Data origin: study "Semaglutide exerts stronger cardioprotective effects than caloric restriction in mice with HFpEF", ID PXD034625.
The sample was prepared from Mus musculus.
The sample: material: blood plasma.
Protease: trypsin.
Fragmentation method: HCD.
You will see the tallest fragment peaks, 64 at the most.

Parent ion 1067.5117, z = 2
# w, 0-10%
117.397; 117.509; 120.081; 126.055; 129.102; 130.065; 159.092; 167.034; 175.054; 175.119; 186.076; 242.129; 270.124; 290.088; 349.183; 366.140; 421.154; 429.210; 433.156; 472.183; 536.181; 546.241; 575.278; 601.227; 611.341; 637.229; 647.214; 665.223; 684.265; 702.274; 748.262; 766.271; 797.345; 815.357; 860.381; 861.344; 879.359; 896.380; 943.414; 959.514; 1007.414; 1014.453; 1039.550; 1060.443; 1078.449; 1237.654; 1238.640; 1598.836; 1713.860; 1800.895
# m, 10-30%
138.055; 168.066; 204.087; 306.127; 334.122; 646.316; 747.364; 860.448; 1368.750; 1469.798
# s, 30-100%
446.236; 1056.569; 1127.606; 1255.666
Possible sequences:
* M[Oxidation]WSDETLQAPVLTAEPSSR [0.70]
* MW[Oxidation]SDETLQAPVLTAEPSSR [0.30]
The peaks do not settle the modification site.
Taxon: Mus musculus
Fragment ions for the first candidate:
mz,ion
159.092,Imm-W
175.119,y(1)
270.124,b(2)-CH4SO
306.127,a(2)
334.122,b(2)
349.183,y(3)
421.154,b(3)
429.210,y(4)-NH3
433.156,SDET internal
446.236,y(4)
472.183,b(4)-CH4SO
536.181,b(4)
575.278,y(5)
601.227,b(5)-CH4SO
611.341,PVLTAE internal
637.229,a(5)
646.316,y(6)
647.214,b(5)-H2O
665.223,b(5)
702.274,b(6)-CH4SO
747.364,y(7)
748.262,b(6)-H2O
766.271,b(6)
815.357,b(7)-CH4SO
860.448,y(8)
861.344,b(7)-H2O
879.359,b(7)
943.414,b(8)-CH4SO
959.514,y(9)
1007.414,b(8)
1014.453,b(9)-CH4SO
1039.550,y(10)-NH3
1056.569,y(10)
1060.443,b(9)-H2O
1078.449,b(9)
1127.606,y(11)
1237.654,y(12)-H2O
1238.640,y(12)-NH3
1255.666,y(12)
1368.750,y(13)
1469.798,y(14)
1598.836,y(15)
1713.860,y(16)
1800.895,y(17)